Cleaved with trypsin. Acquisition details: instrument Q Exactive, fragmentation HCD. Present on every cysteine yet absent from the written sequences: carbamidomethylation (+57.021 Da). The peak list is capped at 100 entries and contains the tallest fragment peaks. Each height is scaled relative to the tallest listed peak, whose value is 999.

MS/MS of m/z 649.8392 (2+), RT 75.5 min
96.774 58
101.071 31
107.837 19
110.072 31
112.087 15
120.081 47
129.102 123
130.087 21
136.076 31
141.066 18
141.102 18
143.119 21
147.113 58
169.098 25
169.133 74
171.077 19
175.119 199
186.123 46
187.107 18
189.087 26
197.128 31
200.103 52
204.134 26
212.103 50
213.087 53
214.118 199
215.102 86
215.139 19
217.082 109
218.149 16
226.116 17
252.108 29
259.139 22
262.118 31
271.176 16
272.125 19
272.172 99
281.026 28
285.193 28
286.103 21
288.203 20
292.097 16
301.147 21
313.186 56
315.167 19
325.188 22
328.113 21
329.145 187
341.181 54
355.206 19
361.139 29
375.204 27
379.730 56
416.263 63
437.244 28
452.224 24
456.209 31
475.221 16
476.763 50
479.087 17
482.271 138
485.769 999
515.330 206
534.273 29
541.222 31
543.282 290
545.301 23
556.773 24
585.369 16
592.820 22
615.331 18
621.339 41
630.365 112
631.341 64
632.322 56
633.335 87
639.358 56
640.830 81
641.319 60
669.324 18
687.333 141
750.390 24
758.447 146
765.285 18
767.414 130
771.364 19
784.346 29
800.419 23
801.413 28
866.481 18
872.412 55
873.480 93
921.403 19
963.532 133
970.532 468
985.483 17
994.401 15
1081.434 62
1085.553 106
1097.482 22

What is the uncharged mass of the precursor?
Multiplying (m/z − 1.00728) by 2 gives a neutral mass of 1297.664 Da.

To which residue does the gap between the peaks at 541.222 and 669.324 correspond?
The two peaks differ by 128.102; this matches lysine (K), residue mass 128.095.

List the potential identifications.
1. GGVDPDKDVQIR: high, 99%

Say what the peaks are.
ion	m/z
immonium Q	101.071
immonium R-NH3	112.087
y1	175.119
a3	186.123
int(VD-CO)	187.107
int(DP)	213.087
b3	214.118
int(VD)	215.102
y2-NH3	271.176
int(GVD)	272.125
y2	288.203
int(DPD)	328.113
b4	329.145
int(PDK)	341.181
y6++	379.730
y3	416.263
y7++	437.244
int(DPDK)	456.209
y8-H2O++	476.763
y8++	485.769
y4	515.330
y9-H2O++	534.273
b6	541.222
y9++	543.282
y10++	592.820
y5	630.365
precursor-H2O++	640.830
precursor-NH3++	641.319
b7	669.324
y6	758.447
b8	784.346
y7	873.480
y8	970.532
y9	1085.553